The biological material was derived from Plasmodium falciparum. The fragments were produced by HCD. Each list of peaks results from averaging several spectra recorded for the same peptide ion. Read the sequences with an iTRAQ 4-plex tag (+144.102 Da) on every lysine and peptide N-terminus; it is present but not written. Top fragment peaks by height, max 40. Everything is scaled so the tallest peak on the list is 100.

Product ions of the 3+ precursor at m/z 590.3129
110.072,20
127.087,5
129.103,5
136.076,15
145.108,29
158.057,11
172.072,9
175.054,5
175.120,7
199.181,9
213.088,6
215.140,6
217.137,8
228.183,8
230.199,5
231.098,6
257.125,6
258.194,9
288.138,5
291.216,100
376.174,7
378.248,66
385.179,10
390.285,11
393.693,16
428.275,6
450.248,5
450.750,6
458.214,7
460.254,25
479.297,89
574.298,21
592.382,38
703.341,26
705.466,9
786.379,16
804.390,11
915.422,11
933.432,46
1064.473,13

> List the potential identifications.
LSDNETEMLITSK [firm, 99%]

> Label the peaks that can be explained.
- cleaved tag, 145.108
- ET-H2O internal, 213.088
- IT internal, 215.140
- a1, 230.199
- ET internal, 231.098
- b1, 258.194
- y1, 291.216
- y2, 378.248
- b3, 460.254
- y3, 479.297
- b4, 574.298
- y4, 592.382
- b5, 703.341
- y5, 705.466
- b6-H2O, 786.379
- b6, 804.390
- b7-H2O, 915.422
- b7, 933.432
- b8, 1064.473

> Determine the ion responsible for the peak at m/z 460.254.
m/z 460.254 is labelled b3, which refers to the first 3 residues (LSD), charge 1+.

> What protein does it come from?
Reticulocyte-binding protein homolog 2a (RH2a, Q8IDX6), residues 3012 to 3024.

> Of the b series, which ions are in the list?
b1, b3, b4, b5, b6, b7 and b8.

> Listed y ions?
y1, y2, y3, y4 and y5.